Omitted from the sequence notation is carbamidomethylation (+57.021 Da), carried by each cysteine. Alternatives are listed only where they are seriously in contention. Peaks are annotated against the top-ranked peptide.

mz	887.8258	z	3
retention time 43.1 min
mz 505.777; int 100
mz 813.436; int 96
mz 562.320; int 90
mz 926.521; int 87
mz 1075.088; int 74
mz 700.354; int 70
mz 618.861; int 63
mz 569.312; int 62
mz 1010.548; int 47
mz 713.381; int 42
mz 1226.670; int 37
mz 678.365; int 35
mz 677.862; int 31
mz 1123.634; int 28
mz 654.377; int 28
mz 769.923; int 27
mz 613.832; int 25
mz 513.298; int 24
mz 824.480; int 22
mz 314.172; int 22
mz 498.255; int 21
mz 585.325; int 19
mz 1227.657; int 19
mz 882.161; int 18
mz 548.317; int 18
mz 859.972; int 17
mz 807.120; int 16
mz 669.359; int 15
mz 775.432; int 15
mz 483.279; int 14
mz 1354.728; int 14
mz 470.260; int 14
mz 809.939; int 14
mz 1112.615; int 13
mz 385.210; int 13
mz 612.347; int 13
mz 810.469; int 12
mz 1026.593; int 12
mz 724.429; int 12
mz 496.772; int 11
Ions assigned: {"y5": 569.312, "y6": 700.354, "y7": 813.436, "y8": 926.521, "y10": 1112.615, "y11++": 585.325, "y12": 1226.670, "y12++": 613.832, "y13": 1354.728, "y13++": 677.862, "y14++": 713.381, "y15++": 769.923, "y21++": 1075.088, "y24+++": 807.120, "b3": 314.172, "b4": 385.210, "b5": 513.298, "b8": 824.480, "b9++": 470.260, "b10": 1010.548, "b10++": 505.777, "b11": 1123.634, "b11++": 562.320, "b12++": 618.861, "b13++": 654.377, "b16++": 775.432, "y13-NH3++": 669.359, "b10-H2O++": 496.772, "b17-H2O++": 809.939, "b18-NH3++": 859.972, "precursor-NH3+++": 882.161, "internal PTIDA": 498.255, "y13++ isotope": 678.365}
ID: IEAAKPTIDAILAQGGSVILMSHLGR (confidence 0.99)
Chemical formula: C117H201N33O35S; Mass error: -4.8 ppm; Intensity explained: 92%; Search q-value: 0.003; From protein: Phosphoglycerate kinase (pgk, A0A444VWL8); Neutral mass: 2660.456 Da

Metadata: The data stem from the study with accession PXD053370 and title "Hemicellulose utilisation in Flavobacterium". The origin of the sample is Flavobacterium sp. F52. Recorded for this sample: strain: DSM2064 (UW101); material: whole cells; medium: minimal A medium with glucose. Proteolytic enzyme: trypsin. The data come from Orbitrap Fusion.